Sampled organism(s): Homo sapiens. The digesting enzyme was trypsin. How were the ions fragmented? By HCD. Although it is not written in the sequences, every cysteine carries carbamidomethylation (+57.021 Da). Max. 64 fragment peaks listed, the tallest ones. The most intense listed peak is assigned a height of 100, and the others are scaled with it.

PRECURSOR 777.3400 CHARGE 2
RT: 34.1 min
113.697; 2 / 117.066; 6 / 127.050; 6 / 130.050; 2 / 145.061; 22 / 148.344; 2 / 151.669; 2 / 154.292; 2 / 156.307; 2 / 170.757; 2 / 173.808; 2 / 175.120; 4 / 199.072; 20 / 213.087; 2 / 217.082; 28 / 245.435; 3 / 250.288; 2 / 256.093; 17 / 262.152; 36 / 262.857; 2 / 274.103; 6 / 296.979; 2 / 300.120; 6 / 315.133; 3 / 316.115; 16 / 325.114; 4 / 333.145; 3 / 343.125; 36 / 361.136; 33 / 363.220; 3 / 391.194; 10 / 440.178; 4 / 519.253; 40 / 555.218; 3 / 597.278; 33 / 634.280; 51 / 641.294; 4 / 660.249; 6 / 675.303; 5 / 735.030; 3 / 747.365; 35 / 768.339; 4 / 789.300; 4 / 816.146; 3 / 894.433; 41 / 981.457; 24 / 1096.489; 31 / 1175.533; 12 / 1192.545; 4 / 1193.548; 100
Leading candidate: GSESPN(+0.98)SFLDQESR (confidence 99%)
Modifications: deamidation on N6; Monoisotopic mass: 1552.6641 Da; Mass error: +0.8 ppm; Explained intensity: 90%; Bonds covered: 12 of 13; Stretches of unproven order: G1-S2
Identified fragments: 117.07 -> a2, 127.05 -> b2-H2O, 145.06 -> b2, 175.12 -> y1, 199.07 -> SE-H2O internal, 213.09 -> PN(+0.98) internal, 217.08 -> SE internal, 256.09 -> b3-H2O, 262.15 -> y2, 274.10 -> b3, 300.12 -> SPN(+0.98) internal, 343.13 -> b4-H2O, 361.14 -> b4, 391.19 -> y3, 440.18 -> b5-H2O, 519.25 -> y4, 597.28 -> y10^2, 634.28 -> y5, 660.25 -> b7, 675.30 -> PN(+0.98)SFLD internal, 747.37 -> y6, 768.34 -> prec-H2O^2, 789.30 -> b8-H2O, 894.43 -> y7, 981.46 -> y8, 1096.49 -> y9, 1175.53 -> y10-H2O, 1193.55 -> y10